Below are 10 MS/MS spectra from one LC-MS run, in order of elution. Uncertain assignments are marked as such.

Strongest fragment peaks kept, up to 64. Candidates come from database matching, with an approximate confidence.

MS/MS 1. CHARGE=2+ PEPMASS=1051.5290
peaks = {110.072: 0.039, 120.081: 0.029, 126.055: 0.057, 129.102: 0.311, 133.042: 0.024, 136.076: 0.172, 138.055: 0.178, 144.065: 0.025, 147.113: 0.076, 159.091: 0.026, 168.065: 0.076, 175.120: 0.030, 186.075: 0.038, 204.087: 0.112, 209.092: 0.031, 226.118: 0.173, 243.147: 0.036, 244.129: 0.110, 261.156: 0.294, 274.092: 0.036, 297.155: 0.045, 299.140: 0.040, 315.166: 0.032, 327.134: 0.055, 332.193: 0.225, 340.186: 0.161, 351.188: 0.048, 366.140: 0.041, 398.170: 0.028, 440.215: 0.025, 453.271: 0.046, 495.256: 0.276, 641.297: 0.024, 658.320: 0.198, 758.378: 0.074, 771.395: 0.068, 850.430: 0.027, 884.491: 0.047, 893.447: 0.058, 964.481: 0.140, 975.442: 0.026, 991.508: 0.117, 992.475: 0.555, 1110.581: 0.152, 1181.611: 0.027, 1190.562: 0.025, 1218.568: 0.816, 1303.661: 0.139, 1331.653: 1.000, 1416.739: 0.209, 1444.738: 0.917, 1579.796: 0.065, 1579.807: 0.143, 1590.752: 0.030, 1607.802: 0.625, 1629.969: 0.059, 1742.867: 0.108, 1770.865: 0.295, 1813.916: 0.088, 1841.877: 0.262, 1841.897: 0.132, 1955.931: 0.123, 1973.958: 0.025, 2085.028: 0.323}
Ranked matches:
1) [Carbamidomethyl]-RHPYFYAPELLYYANK 60%
2) RH[Carbamidomethyl]PYFYAPELLYYANK 15%
Peaks accounted for for the leading candidate:
110.07,H immonium
120.08,F immonium
129.10,y1-H2O+
136.08,Y immonium
147.11,y1+
243.15,y2-H2O+
244.13,y2-NH3+
261.16,y2+
299.14,int. YY-CO
315.17,y3-NH3+
327.13,int. YY
332.19,y3+
340.19,int. PEL
351.19,b2+
398.17,int. YYA
440.22,int. LYY
453.27,int. PELL
495.26,y4+
641.30,y5-NH3+
658.32,y5+
758.38,b5+
884.49,y7+
964.48,a7+
975.44,b7-NH3+
992.48,b7+
1110.58,y9+
1181.61,y10+
1218.57,b9+
1303.66,a10+
1331.65,b10+
1416.74,a11+
1444.74,b11+
1579.81,a12+
1607.80,b12+
1742.87,a13+
1770.87,b13+
1813.92,a14+
1841.90,b14+
1955.93,b15+

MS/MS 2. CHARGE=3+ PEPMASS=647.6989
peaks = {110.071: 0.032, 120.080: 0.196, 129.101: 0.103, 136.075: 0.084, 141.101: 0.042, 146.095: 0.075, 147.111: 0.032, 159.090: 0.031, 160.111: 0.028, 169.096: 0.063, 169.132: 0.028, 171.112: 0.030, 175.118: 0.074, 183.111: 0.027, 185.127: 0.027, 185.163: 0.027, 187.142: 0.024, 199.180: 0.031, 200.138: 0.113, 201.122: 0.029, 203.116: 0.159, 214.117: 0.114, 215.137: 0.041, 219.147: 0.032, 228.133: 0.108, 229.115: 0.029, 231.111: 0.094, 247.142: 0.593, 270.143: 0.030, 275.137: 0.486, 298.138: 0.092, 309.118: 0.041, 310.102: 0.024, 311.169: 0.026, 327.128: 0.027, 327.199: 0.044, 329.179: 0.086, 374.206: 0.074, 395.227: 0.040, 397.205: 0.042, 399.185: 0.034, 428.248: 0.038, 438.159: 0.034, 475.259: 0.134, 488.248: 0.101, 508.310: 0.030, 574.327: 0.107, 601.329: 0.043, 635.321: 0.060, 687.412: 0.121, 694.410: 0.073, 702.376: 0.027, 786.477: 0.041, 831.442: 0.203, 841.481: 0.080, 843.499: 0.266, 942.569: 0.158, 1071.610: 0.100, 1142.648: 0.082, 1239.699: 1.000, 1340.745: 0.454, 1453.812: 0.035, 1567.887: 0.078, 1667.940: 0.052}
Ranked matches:
1) [Delta:H(2)C(2)]-TFVNITPAEVGVLVGKDR 85%
Modifications: an acetaldehyde adduct on the N-terminus
Bond coverage: 14 of 17
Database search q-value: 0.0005
Peaks accounted for:
120.08,F immonium
141.10,int. PA-CO
169.10,int. PA
175.12,y1+
187.14,int. IT-CO
200.14,int. NI-CO
201.12,int. EV-CO
214.12,int. VN
215.14,int. IT
228.13,int. NI
229.12,int. EV
247.14,a2+
270.14,int. TPA
275.14,b2+
298.14,int. PAE
311.17,int. NIT-H2O
327.20,int. VNI
329.18,int. NIT
374.21,b3+
397.21,int. PAEV
399.19,int. TPAE
428.25,int. VNIT
475.26,y4+
488.25,b4+
574.33,y5+
601.33,b5+
687.41,y6+
702.38,b6+
786.48,y7+
843.50,y8+
942.57,y9+
1071.61,y10+
1142.65,y11+
1239.70,y12+
1340.75,y13+

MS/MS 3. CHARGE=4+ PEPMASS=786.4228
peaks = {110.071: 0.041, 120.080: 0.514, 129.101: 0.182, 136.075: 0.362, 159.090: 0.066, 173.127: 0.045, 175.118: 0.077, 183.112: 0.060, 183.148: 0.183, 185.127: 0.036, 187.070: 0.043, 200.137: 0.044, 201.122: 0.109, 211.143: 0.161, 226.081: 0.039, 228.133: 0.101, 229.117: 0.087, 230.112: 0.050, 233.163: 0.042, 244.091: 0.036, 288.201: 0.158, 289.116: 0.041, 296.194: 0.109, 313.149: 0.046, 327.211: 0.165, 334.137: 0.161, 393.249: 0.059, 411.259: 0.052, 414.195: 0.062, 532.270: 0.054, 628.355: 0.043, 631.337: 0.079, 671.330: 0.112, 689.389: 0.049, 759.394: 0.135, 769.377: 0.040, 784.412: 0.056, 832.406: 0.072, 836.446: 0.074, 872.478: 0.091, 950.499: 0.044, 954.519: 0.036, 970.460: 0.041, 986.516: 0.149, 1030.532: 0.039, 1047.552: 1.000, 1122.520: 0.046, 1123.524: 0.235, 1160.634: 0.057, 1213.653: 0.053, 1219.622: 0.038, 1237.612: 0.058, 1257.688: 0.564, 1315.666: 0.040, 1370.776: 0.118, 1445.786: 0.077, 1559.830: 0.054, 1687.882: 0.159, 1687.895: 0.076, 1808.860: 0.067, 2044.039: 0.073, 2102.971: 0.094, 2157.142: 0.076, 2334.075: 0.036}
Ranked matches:
1) [Carbamidomethyl]-RIPGFKFDNSLINQIENLNIQVEDIR 70%
Peaks accounted for:
120.08,F immonium
175.12,y1+
288.20,y2+
327.21,b2+
532.27,y4+
628.36,b5+
631.34,y5+
759.39,y6+
872.48,y7+
986.52,y8+
1213.65,y10+
1219.62,b10+
1315.67,b11-NH3+
1445.79,b12+
1559.83,b13+
1687.90,b14+
2044.04,b17+
2157.14,b18+

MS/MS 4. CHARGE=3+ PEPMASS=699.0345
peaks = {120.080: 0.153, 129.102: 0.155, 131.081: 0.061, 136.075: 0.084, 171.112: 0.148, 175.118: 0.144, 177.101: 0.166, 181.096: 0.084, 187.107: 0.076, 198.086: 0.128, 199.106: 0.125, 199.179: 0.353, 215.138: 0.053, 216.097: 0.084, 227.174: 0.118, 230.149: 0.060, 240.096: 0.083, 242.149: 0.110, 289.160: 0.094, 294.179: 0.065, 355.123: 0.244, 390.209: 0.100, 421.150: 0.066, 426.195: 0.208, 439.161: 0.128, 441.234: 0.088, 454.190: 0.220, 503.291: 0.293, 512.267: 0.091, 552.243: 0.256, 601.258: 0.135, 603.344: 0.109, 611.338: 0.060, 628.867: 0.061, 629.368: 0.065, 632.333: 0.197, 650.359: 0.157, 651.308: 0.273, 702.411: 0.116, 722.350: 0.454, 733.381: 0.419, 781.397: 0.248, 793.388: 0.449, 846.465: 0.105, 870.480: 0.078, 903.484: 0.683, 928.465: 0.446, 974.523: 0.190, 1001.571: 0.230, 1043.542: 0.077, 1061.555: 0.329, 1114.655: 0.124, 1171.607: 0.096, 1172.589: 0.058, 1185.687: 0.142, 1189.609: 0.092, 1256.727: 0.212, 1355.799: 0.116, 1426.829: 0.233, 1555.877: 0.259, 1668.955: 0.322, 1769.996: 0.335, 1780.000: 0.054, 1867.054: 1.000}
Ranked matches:
1) [Carbamidomethyl]-FSM[Oxidation]LVAAIQSAGLTETLNR 75%
Peaks accounted for:
120.08,F immonium
175.12,y1+
177.10,a1+
198.09,int. SAG-H2O
216.10,int. SAG
242.15,int. VAA
289.16,y2+
421.15,b3-H2O+
439.16,b3+
503.29,y4+
552.24,b4+
632.33,y5+
651.31,b5+
722.35,b6+
733.38,y6+
793.39,b7+
846.47,y7+
903.48,y8+
974.52,y9+
1043.54,y10-H2O+
1061.56,y10+
1171.61,y11-H2O+
1172.59,y11-NH3+
1189.61,y11+

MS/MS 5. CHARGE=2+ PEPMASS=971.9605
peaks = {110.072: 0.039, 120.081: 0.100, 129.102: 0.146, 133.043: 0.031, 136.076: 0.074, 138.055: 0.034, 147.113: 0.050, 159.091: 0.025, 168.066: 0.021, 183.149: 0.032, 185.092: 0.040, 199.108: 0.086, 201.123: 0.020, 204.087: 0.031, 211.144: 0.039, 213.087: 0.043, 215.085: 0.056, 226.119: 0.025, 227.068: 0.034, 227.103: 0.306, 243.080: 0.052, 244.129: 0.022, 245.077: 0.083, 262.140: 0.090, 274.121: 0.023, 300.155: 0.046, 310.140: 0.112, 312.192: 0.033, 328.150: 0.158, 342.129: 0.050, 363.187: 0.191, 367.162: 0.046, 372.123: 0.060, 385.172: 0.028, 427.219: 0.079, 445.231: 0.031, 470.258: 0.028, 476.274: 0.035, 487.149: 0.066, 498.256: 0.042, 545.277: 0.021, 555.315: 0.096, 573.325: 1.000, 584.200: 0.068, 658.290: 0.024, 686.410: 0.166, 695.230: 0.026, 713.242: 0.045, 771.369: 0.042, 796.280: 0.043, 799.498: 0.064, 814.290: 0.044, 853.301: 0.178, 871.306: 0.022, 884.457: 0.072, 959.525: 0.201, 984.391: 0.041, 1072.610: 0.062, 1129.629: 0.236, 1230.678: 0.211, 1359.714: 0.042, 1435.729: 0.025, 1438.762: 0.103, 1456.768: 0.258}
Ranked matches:
1) C[Pyro-carbamidomethyl]VEDPETGLC[Carbamidomethyl]LLPLTDK 75%
Peaks accounted for:
129.10,y1-H2O+
133.04,C(cam) immonium
147.11,y1+
183.15,int. LP-CO
185.09,int. DP-CO
199.11,int. PE-CO
211.14,int. LP
213.09,int. DP
215.09,a2+
227.07,int. ED-H2O
227.10,int. PE
243.08,b2+
244.13,y2-H2O+
245.08,int. ED
262.14,y2+
274.12,int. LC[Carbamidomethyl]
310.14,int. PET-H2O
312.19,int. PLT
328.15,int. PET
342.13,int. EDP
363.19,y3+
372.12,b3+
385.17,int. PETG
427.22,int. PLTD
476.27,y4+
487.15,b4+
498.26,int. PETGL
555.32,y5-H2O+
573.33,y5+
584.20,b5+
658.29,int. PETGLC[Carbamidomethyl]
686.41,y6+
695.23,b6-H2O+
713.24,b6+
796.28,b7-H2O+
799.50,y7+
814.29,b7+
853.30,b8-H2O+
871.31,b8+
959.53,y8+
984.39,b9+
1072.61,y9+
1129.63,y10+
1230.68,y11+
1359.71,y12+
1438.76,y13-H2O+
1456.77,y13+

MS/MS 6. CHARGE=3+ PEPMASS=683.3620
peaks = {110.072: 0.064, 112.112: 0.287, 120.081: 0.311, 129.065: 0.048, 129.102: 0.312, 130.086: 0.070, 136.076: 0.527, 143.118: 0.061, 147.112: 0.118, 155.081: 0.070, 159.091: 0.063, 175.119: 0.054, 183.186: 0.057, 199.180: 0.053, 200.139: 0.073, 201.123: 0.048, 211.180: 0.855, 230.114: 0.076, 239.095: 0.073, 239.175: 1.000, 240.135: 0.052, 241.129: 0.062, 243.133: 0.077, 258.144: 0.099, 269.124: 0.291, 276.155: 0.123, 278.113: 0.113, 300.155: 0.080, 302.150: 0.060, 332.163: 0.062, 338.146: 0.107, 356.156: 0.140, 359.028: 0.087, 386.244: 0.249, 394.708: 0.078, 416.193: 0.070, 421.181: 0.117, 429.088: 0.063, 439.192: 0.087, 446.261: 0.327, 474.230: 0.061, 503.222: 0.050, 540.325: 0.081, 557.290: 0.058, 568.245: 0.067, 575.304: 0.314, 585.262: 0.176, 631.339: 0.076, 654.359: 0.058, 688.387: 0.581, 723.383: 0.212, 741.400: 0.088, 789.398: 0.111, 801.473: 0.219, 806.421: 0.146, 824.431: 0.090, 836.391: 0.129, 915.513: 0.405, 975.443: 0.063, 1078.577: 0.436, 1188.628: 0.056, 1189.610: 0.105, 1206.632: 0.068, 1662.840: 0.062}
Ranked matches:
1) [Delta:H(2)C(2)]-VLFPGNSTQYNILEGLEK 85%
Modifications: an acetaldehyde adduct on the N-terminus
Bond coverage: 13 of 17
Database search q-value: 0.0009
Peaks accounted for:
120.08,F immonium
129.10,y1-H2O+
130.09,y1-NH3+
136.08,Y immonium
147.11,y1+
155.08,int. PG
211.18,a2+
230.11,int. TQ
239.18,b2+
243.13,int. LE
258.14,y2-H2O+
269.12,int. PGN
276.16,y2+
278.11,int. YN
300.16,int. LEG
302.15,int. FPG
356.16,int. PGNS
386.24,b3+
416.19,int. FPGN
446.26,y4+
557.29,y5-H2O+
575.30,y5+
585.26,int. PGNSTQ
654.36,b6+
688.39,y6+
723.38,b7-H2O+
741.40,b7+
801.47,y7+
824.43,b8-H2O+
915.51,y8+
1078.58,y9+
1188.63,y10-H2O+
1189.61,y10-NH3+
1206.63,y10+
1662.84,y15+

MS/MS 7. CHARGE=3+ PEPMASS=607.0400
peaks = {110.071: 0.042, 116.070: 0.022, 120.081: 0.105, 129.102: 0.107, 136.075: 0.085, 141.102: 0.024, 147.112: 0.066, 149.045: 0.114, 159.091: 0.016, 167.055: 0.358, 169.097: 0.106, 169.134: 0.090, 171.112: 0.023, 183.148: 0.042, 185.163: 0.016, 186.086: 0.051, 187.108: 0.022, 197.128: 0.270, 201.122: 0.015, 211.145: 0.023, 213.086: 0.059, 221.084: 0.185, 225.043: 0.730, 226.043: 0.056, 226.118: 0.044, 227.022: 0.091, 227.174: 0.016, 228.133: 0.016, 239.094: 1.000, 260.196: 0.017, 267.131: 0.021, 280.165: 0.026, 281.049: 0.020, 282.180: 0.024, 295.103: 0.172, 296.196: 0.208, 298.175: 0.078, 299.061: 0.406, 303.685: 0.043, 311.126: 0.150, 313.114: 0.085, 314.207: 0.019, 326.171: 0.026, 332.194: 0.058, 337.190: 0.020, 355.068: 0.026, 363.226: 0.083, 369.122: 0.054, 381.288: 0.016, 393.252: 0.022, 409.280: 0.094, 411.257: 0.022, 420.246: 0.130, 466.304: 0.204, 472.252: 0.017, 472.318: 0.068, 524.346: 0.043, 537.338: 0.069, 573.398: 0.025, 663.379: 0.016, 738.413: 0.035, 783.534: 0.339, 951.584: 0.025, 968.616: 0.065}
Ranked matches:
1) [Delta:H(2)C(2)]-VAVLGASGGIGQPLSLLLK 90%
Modifications: an acetaldehyde adduct on the N-terminus
Bond coverage: 11 of 18
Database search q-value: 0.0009
Peaks accounted for:
129.10,y1-H2O+
147.11,y1+
169.13,a2+
197.13,b2+
228.13,int. GGI
260.20,y2+
280.17,int. PLS-H2O
296.20,b3+
298.18,int. PLS
314.21,int. LSL
381.29,a4+
409.28,b4+
411.26,int. PLSL
466.30,b5+
524.35,int. PLSLL
537.34,b6+
573.40,y5+
663.38,b8-H2O+
738.41,b9+
783.53,y7+
951.58,y9-NH3+
968.62,y9+

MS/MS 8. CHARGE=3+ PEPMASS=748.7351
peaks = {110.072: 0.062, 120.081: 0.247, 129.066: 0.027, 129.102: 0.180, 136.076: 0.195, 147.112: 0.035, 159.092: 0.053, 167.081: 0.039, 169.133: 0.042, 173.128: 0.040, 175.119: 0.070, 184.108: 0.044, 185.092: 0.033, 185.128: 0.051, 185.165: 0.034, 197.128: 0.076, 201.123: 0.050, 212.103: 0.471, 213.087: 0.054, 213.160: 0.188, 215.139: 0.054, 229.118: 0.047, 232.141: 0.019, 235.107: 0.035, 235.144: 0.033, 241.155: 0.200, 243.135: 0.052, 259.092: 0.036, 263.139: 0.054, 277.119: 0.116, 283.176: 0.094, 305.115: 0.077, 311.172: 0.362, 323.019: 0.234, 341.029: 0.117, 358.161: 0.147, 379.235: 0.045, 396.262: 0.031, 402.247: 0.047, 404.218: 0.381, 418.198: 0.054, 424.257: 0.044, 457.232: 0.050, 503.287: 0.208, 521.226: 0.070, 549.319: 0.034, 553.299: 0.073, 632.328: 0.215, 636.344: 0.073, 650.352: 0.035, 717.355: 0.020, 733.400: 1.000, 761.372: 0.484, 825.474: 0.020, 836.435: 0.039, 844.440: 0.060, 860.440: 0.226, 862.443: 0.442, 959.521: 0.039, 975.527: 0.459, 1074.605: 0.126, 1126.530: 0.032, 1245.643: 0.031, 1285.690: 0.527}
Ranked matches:
1) [Delta:H(2)C(2)]-TLYVEEVVPNVIEPSFGLGR 90%
Modifications: an acetaldehyde adduct on the N-terminus
Bond coverage: 16 of 19
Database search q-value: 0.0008
Peaks accounted for:
120.08,F immonium
136.08,Y immonium
167.08,int. PS-H2O
169.13,int. VP-CO
175.12,y1+
184.11,int. PN-CO
185.09,int. PS
197.13,int. VP
201.12,int. VE-CO
212.10,int. PN
213.16,a2+
215.14,int. IE-CO
229.12,int. VE
232.14,y2+
235.11,int. SF
235.14,int. YV-CO
241.16,b2+
243.14,int. IE
259.09,int. EE
263.14,int. YV
311.17,int. VPN
358.16,int. VEE
402.25,y4+
404.22,b3+
424.26,int. PNVI
457.23,int. VEEV
503.29,b4+
521.23,int. YVEE
549.32,y5+
553.30,int. PNVIE
632.33,b5+
636.34,y6+
650.35,int. PNVIEP
733.40,y7+
761.37,b6+
844.44,y8-H2O+
860.44,b7+
862.44,y8+
975.53,y9+
1074.61,y10+
1285.69,y12+

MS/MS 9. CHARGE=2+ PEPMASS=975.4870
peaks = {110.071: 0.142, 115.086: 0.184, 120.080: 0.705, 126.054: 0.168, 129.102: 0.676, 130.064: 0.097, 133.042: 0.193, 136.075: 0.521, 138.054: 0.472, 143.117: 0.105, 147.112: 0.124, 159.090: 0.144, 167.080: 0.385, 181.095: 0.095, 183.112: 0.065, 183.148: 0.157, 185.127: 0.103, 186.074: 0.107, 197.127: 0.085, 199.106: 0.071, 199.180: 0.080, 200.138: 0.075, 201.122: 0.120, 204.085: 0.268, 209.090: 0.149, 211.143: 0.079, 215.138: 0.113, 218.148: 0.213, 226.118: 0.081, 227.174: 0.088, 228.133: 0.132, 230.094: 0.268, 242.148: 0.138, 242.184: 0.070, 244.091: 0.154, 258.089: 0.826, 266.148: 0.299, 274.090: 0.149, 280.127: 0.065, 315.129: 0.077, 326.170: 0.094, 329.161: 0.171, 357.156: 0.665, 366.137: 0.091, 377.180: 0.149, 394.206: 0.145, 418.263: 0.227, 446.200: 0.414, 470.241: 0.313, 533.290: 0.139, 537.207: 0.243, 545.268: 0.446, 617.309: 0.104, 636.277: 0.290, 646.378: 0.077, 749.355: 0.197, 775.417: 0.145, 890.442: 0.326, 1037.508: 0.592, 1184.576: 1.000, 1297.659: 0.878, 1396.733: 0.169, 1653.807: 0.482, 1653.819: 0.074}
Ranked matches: no reliable match

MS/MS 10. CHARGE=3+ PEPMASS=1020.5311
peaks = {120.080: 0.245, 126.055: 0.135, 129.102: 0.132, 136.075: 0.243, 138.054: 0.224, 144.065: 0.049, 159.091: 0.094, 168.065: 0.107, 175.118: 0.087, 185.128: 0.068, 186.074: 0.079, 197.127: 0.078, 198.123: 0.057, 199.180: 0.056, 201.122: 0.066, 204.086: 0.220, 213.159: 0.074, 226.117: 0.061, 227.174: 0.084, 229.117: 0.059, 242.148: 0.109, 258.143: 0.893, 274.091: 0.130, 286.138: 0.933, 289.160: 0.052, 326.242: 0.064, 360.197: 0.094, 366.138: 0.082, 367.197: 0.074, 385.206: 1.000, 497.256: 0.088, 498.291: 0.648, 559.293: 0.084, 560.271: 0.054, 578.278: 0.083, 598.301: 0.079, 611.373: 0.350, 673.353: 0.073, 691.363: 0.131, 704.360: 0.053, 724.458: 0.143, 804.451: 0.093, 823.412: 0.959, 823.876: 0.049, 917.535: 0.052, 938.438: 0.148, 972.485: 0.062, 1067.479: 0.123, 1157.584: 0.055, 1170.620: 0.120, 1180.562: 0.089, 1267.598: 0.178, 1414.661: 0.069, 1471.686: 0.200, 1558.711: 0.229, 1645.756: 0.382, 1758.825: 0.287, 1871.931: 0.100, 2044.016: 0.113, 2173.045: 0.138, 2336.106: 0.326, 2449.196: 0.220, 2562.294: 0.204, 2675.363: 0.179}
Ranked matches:
1) [Carbamidomethyl]-DLVILLYETALLSSGFSLEDPQTHANR 70%
Peaks accounted for:
120.08,F immonium
136.08,Y immonium
175.12,y1+
185.13,int. AL
198.12,int. PQ-CO
199.18,int. IL-CO
201.12,int. LS
213.16,int. LV
226.12,int. PQ
227.17,int. IL
258.14,a2+
286.14,b2+
289.16,y2+
326.24,int. LVI
360.20,y3+
367.20,b3-H2O+
385.21,b3+
497.26,y4+
498.29,b4+
598.30,y5+
611.37,b5+
724.46,b6+
823.41,y7+
938.44,y8+
1067.48,y9+
1180.56,y10+
1267.60,y11+
1414.66,y12+
1471.69,y13+
1558.71,y14+
1645.76,y15+
1758.83,y16+
1871.93,y17+
2044.02,y19+
2173.05,y20+
2336.11,y21+
2449.20,y22+
2562.29,y23+
2675.36,y24+

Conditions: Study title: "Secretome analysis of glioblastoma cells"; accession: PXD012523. This sample is of Homo sapiens origin. The study asks which proteins glioblastoma cells secrete under hypoxia in a PERK-dependent way. Conditioned serum-free media from LN308 cells were collected after 72 h under hypoxia or normoxia, with or without the PERK inhibitor GSK2606414, and analysed by label-free shotgun proteomics. The sample: strain: LN308 glioblastoma cell line; material: conditioned medium (secretome); medium: serum-free DMEM; extract: ethanol-precipitated proteins, tryptic digest. Digestion was done with trypsin. Instrument = Q Exactive.